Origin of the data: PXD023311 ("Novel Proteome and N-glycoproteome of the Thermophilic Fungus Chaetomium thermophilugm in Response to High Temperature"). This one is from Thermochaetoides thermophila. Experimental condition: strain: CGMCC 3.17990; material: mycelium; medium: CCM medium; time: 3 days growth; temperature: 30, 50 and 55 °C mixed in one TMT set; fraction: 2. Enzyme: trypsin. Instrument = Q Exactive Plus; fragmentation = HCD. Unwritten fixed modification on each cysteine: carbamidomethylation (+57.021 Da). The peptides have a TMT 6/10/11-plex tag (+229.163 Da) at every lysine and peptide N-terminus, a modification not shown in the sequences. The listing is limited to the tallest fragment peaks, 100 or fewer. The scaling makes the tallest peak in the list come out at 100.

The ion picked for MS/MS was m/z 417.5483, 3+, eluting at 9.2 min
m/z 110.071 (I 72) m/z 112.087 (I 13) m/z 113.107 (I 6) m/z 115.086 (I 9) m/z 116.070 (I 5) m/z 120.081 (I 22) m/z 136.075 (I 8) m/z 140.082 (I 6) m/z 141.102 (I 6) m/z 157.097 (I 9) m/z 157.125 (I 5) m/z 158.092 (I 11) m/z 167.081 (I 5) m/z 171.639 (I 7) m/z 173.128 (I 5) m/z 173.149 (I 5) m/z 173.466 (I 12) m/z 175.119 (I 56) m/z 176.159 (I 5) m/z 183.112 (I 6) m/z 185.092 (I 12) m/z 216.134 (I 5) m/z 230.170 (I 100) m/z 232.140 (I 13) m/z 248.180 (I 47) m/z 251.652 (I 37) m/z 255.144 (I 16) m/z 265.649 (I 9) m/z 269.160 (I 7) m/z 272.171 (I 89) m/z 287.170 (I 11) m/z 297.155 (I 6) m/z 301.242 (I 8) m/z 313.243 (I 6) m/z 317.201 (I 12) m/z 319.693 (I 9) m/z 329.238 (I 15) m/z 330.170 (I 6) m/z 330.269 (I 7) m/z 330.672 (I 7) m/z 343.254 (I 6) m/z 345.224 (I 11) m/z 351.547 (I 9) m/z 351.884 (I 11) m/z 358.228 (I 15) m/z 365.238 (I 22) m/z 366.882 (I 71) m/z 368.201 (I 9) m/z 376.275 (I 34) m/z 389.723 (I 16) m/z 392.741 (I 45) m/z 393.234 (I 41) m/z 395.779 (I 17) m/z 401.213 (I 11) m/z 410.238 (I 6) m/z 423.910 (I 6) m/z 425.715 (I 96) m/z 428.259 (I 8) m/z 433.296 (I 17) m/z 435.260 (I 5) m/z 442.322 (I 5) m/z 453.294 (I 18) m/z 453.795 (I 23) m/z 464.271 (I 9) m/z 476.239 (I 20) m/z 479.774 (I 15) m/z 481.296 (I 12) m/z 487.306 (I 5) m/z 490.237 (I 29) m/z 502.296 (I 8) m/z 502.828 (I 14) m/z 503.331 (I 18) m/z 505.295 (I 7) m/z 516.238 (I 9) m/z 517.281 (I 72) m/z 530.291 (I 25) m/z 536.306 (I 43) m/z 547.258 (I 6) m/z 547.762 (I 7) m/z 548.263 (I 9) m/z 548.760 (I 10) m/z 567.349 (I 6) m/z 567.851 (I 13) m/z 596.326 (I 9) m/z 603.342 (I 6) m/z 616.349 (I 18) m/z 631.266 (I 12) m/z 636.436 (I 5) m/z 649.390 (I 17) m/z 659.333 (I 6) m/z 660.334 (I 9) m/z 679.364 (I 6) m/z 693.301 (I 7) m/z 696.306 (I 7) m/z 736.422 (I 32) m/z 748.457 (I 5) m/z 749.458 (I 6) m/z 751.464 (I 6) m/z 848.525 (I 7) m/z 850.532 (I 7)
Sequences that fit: {"SFRDDEPR": "99%"}
Modifications: only the fixed ones
Chemical formula: C50[13C]4H84N15[15N]O18
Calculated monoisotopic mass: 1249.6254 Da
Error: -1.9 ppm
Cleavages seen: 7 of 7
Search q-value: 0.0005
Protein: Putative RNA binding protein (CTHT_0067200, G0SGQ6)
Position in protein: 46-53
Protein's organism: Chaetomium thermophilum
Interpreted peaks:
  175.119 y1
  272.171 y2
  401.213 y3
  516.238 y4
  631.266 y5
  317.201 b1
  464.271 b2
  368.201 b4^2+
  425.715 b5^2+
  490.237 b6^2+
  158.092 y1-17
  255.144 y2-17
  603.342 b3-17
  112.087 imm(R-17)
  120.081 imm(F)
  230.170 cleaved tag